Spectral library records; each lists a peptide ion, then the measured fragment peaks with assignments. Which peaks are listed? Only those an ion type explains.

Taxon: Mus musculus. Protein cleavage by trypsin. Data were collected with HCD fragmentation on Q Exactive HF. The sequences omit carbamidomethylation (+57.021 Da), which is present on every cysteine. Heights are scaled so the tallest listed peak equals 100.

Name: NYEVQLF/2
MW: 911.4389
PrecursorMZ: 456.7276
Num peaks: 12
120.081 100 F immonium
136.075 25 Y immonium
166.086 56 y1
228.134 10 internal-VQ
229.118 6 internal-EV
250.118 21 a2
261.086 5 b2-NH3
278.112 34 b2
279.170 6 y2
293.112 6 internal-YE
407.154 34 b3
506.226 12 b4
Posterior probability: 0.95